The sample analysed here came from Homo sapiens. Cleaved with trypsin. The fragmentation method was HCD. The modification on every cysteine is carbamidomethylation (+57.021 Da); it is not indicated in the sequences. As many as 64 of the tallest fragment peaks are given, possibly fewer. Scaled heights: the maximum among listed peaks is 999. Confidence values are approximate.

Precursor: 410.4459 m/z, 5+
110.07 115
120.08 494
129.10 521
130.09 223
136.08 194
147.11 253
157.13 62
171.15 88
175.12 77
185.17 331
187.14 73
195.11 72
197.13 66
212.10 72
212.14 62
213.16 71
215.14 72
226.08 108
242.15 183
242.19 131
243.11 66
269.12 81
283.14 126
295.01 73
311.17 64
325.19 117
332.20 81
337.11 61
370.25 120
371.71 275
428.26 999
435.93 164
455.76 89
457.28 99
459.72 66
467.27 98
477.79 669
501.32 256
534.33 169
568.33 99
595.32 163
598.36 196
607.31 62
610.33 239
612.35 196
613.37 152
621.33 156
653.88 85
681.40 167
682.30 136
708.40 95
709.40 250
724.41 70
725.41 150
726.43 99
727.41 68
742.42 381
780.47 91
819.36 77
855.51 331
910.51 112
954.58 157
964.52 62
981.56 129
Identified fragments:
m/z 147.11: y1
m/z 457.28: y4
m/z 613.37: y5
m/z 742.42: y6
m/z 371.71: y6²⁺
m/z 855.51: y7
m/z 428.26: y7²⁺
m/z 954.58: y8
m/z 477.79: y8²⁺
m/z 534.33: y9²⁺
m/z 598.36: y11²⁺
m/z 242.19: b2
m/z 370.25: b3
m/z 612.35: b5
m/z 910.51: b8
m/z 455.76: b8²⁺
m/z 981.56: b9
m/z 129.10: y1-H2O
m/z 130.09: y1-NH3
m/z 724.41: y6-H2O
m/z 653.88: y12-NH3²⁺
m/z 467.27: b4-NH3
m/z 595.32: b5-NH3
m/z 708.40: b6-NH3
m/z 964.52: b9-NH3
m/z 185.17: int(IV-CO)
m/z 212.10: int(PN)
m/z 213.16: int(IV)
m/z 242.15: int(LQ)
m/z 243.11: int(QN)
m/z 311.17: int(PNV)
Putative IDs:
- KLQNQLQGAIVIERPNVK: 99%
PTMs: none
Intensity explained: 62%
Organism: Homo sapiens
Order not fixed by the main ion series: K1-L2, N4-Q5, L6-Q7, P15-V17